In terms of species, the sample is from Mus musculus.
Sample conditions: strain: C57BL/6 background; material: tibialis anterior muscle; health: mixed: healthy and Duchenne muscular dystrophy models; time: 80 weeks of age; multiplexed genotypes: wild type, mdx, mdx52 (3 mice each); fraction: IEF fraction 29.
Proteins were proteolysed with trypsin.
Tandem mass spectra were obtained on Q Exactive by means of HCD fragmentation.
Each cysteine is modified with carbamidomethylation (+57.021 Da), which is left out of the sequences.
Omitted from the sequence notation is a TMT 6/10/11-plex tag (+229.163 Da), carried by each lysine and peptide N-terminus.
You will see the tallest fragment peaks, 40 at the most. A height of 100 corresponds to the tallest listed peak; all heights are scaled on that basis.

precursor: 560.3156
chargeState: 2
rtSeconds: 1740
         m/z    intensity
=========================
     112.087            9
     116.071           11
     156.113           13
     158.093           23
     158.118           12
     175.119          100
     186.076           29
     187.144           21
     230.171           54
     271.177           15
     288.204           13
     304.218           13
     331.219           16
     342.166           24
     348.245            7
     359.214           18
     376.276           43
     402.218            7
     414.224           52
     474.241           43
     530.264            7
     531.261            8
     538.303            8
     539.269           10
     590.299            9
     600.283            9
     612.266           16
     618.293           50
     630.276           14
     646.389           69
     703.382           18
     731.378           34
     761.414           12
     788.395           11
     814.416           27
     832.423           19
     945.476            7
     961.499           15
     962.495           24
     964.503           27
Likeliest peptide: EDGSLTIR
Confidence: 99%
Alternative assignments: none
Mods: only the fixed ones
Chemical formula: C44[13C]4H83N12[15N]O17
Calculated mass: 1118.6134 Da
Error: +2.9 ppm
Cleavages seen: 7 of 7
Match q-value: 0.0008
Protein match: Heat shock protein beta-7 (Hspb7, P35385)
Residues: 142-149
Organism: Mus musculus
Fragment assignments: 175.119 y1, 288.204 y2, 646.389 y6, 761.414 y7, 359.214 b1, 474.241 b2, 531.261 b3, 618.293 b4, 731.378 b5, 832.423 b6, 158.093 y1-NH3, 271.177 y2-NH3, 600.283 b4-H2O, 814.416 b6-H2O, 331.219 a1, 590.299 a4, 703.382 a5, 112.087 immonium R-NH3, 230.171 tag ion